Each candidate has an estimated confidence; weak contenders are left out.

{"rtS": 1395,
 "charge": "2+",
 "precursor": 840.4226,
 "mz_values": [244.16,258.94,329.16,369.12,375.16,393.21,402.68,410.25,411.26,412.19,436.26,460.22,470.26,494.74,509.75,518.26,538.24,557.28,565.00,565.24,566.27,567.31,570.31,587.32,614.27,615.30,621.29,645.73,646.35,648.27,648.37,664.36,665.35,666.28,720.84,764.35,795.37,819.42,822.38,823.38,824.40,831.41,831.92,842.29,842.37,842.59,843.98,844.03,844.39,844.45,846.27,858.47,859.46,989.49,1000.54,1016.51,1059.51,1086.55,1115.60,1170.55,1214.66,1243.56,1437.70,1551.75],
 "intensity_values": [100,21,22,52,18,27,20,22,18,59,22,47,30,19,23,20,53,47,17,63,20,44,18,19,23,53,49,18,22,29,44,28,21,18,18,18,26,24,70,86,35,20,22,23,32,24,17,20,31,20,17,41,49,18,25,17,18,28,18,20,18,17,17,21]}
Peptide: (pyro)-QPC(cam)PVTRPPPPPEPK
Posterior probability: 99%
Formula: C76H118N20O21S; Error: -11.6 ppm
Marked peaks:
mz,ion
244.16,y2
470.26,y4
567.31,y5
664.36,y6
858.47,y8
1115.60,y10
1214.66,y11
369.12,b3
565.24,b5
666.28,b6
822.38,b7
460.22,b8²⁺
1016.51,b9
557.28,b10²⁺
646.35,y6-H2O
648.27,b6-H2O
402.68,b7-H2O²⁺
831.41,parent-H2O²⁺
831.92,parent-NH3²⁺
518.26,int(PPPPE)
615.30,int(PPPPPE)
648.37,int(PVTRPP)

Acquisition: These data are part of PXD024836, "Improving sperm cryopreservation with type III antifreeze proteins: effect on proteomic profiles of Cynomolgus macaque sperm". Proteolysis was carried out with trypsin. The mass spectrometer used for acquisition was timsTOF Pro.